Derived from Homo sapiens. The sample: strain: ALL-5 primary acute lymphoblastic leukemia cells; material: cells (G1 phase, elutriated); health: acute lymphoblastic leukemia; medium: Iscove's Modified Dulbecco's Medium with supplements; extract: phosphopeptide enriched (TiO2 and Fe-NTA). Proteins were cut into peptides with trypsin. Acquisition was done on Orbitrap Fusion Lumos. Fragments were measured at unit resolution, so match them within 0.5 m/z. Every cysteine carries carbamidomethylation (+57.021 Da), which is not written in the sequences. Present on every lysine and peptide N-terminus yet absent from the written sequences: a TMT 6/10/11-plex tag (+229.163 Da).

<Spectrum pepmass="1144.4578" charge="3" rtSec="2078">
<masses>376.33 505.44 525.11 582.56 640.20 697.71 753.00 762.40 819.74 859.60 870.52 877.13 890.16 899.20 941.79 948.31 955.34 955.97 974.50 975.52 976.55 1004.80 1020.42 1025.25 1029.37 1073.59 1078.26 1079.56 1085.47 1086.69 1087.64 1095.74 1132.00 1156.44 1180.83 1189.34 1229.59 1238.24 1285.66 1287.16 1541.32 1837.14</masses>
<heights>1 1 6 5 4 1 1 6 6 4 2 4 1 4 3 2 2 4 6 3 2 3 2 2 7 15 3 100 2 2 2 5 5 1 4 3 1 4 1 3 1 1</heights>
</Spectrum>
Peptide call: YFGFDDLS[Phospho]ES[Phospho]EDDEDDDCQVERK (confident, 99%)
Modified residues: phosphorylation on S8 and phosphorylation on S10
Molecular formula: C132[13C]8H207N31[15N]2O61P2S
Precursor error: +0.0 ppm
Share of listed intensity explained: 22%
Bonds covered: 10 of 22
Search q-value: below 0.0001
Source protein: Wings apart-like protein homolog (WAPL, Q7Z5K2)
Position in protein: 452-474
Taxon: Homo sapiens
Measured neutral mass: 3430.352 Da
Fragment annotation:
* 376.33 = y1
* 525.11 = y6²⁺
* 582.56 = y7²⁺
* 819.74 = y11²⁺
* 859.60 = b5
* 877.13 = y12²⁺
* 941.79 = y13²⁺
* 955.34 = b13²⁺
* 974.50 = b6
* 975.52 = b6 iso1
* 1087.64 = b7
* 1180.83 = y17-H3PO4²⁺
* 1238.24 = y18-H3PO4²⁺
* 1285.66 = b9-H3PO4
* 1287.16 = y18²⁺